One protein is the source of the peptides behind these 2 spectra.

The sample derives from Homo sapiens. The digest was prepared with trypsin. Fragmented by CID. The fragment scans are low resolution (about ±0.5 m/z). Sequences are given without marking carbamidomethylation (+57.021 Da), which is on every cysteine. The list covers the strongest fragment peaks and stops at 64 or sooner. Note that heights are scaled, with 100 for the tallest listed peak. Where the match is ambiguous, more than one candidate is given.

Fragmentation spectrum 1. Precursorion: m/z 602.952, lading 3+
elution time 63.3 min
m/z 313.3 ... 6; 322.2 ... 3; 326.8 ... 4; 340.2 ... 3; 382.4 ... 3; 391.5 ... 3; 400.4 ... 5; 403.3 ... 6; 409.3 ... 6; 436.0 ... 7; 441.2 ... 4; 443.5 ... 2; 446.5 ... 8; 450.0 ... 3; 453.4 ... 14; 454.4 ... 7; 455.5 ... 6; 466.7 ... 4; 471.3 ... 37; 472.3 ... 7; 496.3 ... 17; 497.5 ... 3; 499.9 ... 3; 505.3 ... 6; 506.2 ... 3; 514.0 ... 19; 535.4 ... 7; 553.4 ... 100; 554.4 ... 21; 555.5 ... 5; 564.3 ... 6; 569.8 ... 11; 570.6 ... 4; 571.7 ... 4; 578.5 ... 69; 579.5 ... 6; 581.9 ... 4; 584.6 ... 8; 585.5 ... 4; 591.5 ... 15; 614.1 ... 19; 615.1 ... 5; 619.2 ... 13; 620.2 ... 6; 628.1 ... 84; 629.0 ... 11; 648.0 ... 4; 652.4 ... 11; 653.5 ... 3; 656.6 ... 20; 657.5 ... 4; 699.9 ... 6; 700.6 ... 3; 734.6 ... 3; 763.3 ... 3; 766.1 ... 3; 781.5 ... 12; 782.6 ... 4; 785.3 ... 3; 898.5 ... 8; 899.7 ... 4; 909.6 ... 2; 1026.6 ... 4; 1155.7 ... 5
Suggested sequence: YLQHNEIQEVGSSM[Oxidation]R
Conf.: near certain
What each peak is:
- y2, 322.2
- y3, 409.3
- y4, 496.3
- y5, 553.4
- y6, 652.4
- y7, 781.5
- y8, 909.6
- y13(2+), 766.1
- b7, 898.5
- b7(2+), 450.0
- b8, 1026.6
- b8(2+), 514.0
- b9, 1155.7
- b9(2+), 578.5
- b10(2+), 628.1
- b11(2+), 656.6
- y5-H2O, 535.4
- y8-H2O(2+), 446.5
- b9-H2O(2+) or b9-NH3(2+), 569.8
- b10-H2O(2+) or b10-NH3(2+), 619.2
- y5 M+1, 554.4
- y6 M+1, 653.5
- y7 M+1, 782.6
- b7 M+1, 899.7

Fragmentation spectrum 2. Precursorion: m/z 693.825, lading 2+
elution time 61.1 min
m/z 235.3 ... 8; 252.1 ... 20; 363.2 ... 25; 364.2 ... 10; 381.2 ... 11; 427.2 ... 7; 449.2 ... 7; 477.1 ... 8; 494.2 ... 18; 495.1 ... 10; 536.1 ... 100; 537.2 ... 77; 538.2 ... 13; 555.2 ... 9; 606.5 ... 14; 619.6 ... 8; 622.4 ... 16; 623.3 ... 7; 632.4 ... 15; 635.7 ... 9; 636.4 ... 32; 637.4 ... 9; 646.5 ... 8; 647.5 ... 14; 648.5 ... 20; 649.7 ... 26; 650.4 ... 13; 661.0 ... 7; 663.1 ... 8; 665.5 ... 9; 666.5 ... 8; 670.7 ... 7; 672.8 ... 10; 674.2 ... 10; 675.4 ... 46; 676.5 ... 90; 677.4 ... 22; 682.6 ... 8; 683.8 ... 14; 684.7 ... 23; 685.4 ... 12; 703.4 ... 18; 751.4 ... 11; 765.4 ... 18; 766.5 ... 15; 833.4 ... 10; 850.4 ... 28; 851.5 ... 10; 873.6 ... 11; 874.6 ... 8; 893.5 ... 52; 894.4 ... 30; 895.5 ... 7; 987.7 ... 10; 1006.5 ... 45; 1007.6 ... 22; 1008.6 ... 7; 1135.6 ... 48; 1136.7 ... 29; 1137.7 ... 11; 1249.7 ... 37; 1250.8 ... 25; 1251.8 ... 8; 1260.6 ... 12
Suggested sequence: HNEIQEVGSSMR
Conf.: near certain
What each peak is:
- y6, 636.4
- y7, 765.4
- y8, 893.5
- y9, 1006.5
- y10, 1135.6
- y11, 1249.7
- b2, 252.1
- b3, 381.2
- b4, 494.2
- b5, 622.4
- b6, 751.4
- b7, 850.4
- b2-NH3, 235.3
- b3-H2O, 363.2
- b7-NH3, 833.4
- p-H2O(2+), 684.7
- b5 M+1, 623.3
- y6 M+1, 637.4
- b7 M+1, 851.5
- y8 M+1, 894.4
- y9 M+1, 1007.6
- y10 M+1, 1136.7
- y11 M+1, 1250.8

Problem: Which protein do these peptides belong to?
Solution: Fibromodulin (FMOD, Q06828).

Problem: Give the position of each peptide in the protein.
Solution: YLQHNEIQEVGSSMR (206-220), HNEIQEVGSSMR (209-220).

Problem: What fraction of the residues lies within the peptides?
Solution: The coverage comes to 15 of 376 residues, or 4%.